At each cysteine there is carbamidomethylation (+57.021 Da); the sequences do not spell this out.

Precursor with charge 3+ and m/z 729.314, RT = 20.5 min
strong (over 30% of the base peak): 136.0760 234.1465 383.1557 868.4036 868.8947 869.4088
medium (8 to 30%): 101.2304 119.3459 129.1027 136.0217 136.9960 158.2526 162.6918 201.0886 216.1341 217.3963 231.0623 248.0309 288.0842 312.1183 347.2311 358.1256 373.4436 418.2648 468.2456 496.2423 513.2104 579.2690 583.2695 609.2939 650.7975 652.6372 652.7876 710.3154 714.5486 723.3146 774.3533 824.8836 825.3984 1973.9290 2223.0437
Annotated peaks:
609.2939,y5
652.7876,y11++
710.3154,y12++ +D
774.3533,y13++ +K
824.8836,y14++ +T
868.4036,y15++ +S
231.0623,b2 +DD
288.0842,b3 +G
723.3146,parent-H2O+++
136.0760,imm Y
Likeliest peptide: DDGYSTKDSYSSRDYPSSR
Match confidence: 0.90
Modifications: none
Monoisotopic mass: 2184.9196 Da
Cleavages seen: 8 of 18
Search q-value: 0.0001
Precursor neutral mass: 2184.920 Da
Order taken from the database: S9-D14, Y15-R19

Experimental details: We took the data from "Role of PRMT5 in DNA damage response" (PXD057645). Source species: Homo sapiens. Experimental condition: treatment: untreated. The sample was digested using trypsin. The spectra come from Orbitrap Exploris 240, and fragmentation was by HCD.